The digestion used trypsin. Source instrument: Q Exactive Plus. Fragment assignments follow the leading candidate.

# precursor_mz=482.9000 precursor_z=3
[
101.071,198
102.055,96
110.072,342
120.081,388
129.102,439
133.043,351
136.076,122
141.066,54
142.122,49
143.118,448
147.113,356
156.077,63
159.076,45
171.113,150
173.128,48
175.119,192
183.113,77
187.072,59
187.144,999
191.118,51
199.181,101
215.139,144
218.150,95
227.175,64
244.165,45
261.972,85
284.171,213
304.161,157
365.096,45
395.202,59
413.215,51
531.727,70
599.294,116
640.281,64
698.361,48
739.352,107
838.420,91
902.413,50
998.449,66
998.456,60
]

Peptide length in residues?
Its length is 12 residues.

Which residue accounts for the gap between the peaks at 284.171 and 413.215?
The residue matching the gap of 129.044 is glutamate (E), residue mass 129.043.

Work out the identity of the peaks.
m/z 187.144: a2
m/z 129.102: y1-H2O
m/z 147.113: y1
m/z 133.043: Imm-C(cam)
m/z 110.072: Imm-H
m/z 284.171: y2
m/z 215.139: b2
m/z 599.294: y4
m/z 102.055: Imm-E
m/z 838.420: y7-CH4SO
m/z 531.727: y8^2
m/z 998.449: y8-CH4SO
m/z 395.202: y3-H2O
m/z 413.215: y3
m/z 902.413: y7
m/z 698.361: y5
m/z 244.165: a3
m/z 365.096: int(C(+57.02)GM(+15.99))

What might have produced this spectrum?
TLGLC(+57.02)GM(+15.99)VWEHK
ID confidence: firm, 99%